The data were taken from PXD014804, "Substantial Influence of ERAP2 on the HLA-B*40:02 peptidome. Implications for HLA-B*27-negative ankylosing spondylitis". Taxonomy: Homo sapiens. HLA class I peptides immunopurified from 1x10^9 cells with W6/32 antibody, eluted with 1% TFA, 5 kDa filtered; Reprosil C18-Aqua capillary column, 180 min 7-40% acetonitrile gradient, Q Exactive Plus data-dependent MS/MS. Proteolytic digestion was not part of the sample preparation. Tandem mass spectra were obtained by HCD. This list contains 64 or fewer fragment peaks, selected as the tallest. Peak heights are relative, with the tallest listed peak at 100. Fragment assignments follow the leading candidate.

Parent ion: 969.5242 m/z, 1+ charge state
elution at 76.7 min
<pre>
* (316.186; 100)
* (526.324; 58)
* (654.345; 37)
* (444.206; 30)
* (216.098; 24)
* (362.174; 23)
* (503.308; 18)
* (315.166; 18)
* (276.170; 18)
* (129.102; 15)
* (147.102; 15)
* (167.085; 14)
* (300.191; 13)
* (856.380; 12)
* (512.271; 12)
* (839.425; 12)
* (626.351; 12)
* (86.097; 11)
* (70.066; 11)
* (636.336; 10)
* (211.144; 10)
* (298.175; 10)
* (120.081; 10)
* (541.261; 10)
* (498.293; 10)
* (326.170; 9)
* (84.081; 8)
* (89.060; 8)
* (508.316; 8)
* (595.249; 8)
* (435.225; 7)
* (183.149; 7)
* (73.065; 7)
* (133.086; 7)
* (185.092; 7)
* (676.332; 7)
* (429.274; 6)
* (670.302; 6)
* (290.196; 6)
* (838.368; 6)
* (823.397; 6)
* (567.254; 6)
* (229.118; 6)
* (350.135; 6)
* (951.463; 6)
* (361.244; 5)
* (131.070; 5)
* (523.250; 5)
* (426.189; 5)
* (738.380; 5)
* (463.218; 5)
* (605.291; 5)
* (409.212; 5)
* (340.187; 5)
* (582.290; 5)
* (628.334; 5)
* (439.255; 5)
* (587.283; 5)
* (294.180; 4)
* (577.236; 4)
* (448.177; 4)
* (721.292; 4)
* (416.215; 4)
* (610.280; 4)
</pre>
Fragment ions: 316.19 y3, 429.27 y4, 526.32 y5, 216.10 b2, 315.17 b3, 444.21 b4, 541.26 b5, 654.35 b6, 298.18 y3-H2O, 508.32 y5-H2O, 523.25 b5-H2O, 636.34 b6-H2O, 416.22 a4, 626.35 a6, 183.15 internal PL-CO, 185.09 internal PS, 211.14 internal PL, 229.12 internal VE, 326.17 internal VEP, 340.19 internal EPL, 439.26 internal VEPL, 70.07 imm. P, 86.10 imm. L/I
ID: SQVEPLPSL, probability 0.99
Error: -1.0 ppm
Explained intensity: 54%
Backbone bonds with an ion: 5 of 8
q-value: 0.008
Protein's organism: Homo sapiens
Stretches of unproven order: S1-Q2, P7-L9